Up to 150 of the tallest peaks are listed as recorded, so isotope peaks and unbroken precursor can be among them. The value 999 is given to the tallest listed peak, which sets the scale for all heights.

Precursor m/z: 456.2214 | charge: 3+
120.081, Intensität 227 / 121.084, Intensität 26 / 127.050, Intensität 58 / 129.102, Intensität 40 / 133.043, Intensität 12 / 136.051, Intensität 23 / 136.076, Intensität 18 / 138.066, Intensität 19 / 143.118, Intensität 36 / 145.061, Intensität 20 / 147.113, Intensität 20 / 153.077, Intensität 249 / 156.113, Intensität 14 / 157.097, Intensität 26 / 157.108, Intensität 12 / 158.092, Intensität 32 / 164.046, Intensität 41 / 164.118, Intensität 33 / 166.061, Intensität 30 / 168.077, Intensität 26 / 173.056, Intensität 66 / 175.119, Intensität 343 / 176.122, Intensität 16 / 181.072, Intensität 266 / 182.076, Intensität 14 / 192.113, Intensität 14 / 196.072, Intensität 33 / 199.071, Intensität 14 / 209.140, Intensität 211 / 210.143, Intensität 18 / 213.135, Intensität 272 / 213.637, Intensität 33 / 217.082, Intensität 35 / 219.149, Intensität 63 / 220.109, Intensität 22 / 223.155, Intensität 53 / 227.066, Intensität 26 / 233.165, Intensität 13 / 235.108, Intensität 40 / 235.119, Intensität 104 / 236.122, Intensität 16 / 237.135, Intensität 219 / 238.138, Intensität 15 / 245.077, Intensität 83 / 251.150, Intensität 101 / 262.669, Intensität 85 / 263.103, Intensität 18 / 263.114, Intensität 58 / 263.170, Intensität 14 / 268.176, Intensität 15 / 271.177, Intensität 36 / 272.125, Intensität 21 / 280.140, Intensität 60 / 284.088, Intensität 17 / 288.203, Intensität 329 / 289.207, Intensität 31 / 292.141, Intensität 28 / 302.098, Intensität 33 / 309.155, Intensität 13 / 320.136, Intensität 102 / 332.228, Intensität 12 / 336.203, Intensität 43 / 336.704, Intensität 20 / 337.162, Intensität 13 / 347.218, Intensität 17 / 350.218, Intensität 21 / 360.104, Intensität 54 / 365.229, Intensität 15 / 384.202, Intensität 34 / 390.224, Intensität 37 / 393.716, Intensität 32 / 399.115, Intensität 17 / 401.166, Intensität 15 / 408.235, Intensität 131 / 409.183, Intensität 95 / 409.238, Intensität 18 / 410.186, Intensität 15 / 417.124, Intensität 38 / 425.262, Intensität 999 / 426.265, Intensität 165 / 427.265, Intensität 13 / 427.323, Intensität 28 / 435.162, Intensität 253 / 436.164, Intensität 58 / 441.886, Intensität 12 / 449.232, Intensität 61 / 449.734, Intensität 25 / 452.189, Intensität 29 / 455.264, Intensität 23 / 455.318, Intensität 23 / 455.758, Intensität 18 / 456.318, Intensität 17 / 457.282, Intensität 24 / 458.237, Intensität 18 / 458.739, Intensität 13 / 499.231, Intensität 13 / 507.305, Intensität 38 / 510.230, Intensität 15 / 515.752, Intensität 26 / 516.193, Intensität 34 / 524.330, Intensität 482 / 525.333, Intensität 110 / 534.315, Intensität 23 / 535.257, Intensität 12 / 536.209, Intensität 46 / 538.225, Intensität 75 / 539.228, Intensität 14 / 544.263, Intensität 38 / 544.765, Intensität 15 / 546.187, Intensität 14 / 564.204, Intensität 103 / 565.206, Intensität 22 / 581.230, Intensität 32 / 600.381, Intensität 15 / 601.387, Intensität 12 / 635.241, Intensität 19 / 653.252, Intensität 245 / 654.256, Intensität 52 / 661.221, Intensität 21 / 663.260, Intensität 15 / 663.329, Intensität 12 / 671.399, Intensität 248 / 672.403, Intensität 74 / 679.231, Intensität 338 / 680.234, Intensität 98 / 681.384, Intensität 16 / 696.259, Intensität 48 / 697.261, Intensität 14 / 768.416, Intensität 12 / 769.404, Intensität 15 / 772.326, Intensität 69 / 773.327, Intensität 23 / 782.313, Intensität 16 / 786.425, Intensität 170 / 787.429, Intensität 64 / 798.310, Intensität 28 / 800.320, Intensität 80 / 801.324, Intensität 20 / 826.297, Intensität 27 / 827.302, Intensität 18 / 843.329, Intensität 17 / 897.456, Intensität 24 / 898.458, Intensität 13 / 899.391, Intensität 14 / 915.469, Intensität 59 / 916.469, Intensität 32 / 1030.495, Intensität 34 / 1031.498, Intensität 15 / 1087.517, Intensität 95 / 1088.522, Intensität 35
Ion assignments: 175.119 y1, 288.203 y2, 425.262 y3, 213.135 y3 2+, 524.330 y4, 262.669 y4 2+, 671.399 y5, 336.203 y5 2+, 786.425 y6, 393.716 y6 2+, 915.469 y7, 458.237 y7 2+, 1030.495 y8, 515.752 y8 2+, 1087.517 y9, 544.263 y9 2+, 181.072 b1, 280.140 b2, 337.162 b3, 452.189 b4, 581.230 b5, 696.259 b6, 843.329 b7, 157.108 y1-H2O, 158.092 y1-NH3, 271.177 y2-NH3, 408.235 y3-NH3, 507.305 y4-NH3, 768.416 y6-H2O, 769.404 y6-NH3, 897.456 y7-H2O, 449.232 y7-H2O 2+, 535.257 y9-H2O 2+, 153.077 a1, 129.102 int(VG-CO), 145.061 int(GD-CO), 157.097 int(VG), 173.056 int(GD), 209.140 int(VH-CO), 217.082 int(DE-CO), 223.155 int(HL-CO), 227.066 int(DE-H2O), 235.108 int(DF-CO), 237.135 int(VH), 245.077 int(DE), 251.150 int(HL), 263.103 int(DF), 272.125 int(VGD), 284.088 int(GDE-H2O), 302.098 int(GDE), 350.218 int(VHL), 360.104 int(DED), 384.202 int(FVH), 401.166 int(VGDE), 417.124 int(GDED), 499.231 int(DFVH), 120.081 immonium F, 121.084 immonium F 13C, 176.122 y1 13C, 182.076 b1 13C, 210.143 int(VH-CO) 13C, 213.637 y3 2+ 13C, 238.138 int(VH) 13C, 263.170 y4 2+ 13C, 289.207 y2 13C, 336.704 y5 2+ 13C, 409.238 y3-NH3 13C, 426.265 y3 13C, 427.265 y3 13C2, 449.734 y7-H2O 2+ 13C, 458.739 y7 2+ 13C, 525.333 y4 13C, 544.765 y9 2+ 13C, 672.403 y5 13C, 697.261 b6 13C, 787.429 y6 13C, 898.458 y7-H2O 13C, 916.469 y7 13C, 1031.498 y8 13C, 1088.522 y9 13C
Candidate sequences:
* [+43.0058]-HVGDEDFVHLR (0.99)
Modifications: carbamylation on the N-terminus | Calculated monoisotopic mass: 1365.6426 Da | Intensity explained: 69% | Source protein: Cystatin-B (CSTB, P04080) | Position in protein: 58-68 | Taxon: Homo sapiens | Order not fixed by the main ion series: none

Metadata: This one is from Homo sapiens. Experimental condition: clinical group: histologically normal; time: adult; material: monocytes; extract: basic reversed-phase peptide fractionation; method: basic reversed-phase fractionation, LTQ Orbitrap Elite; fraction: 23. Fragmentation = HCD.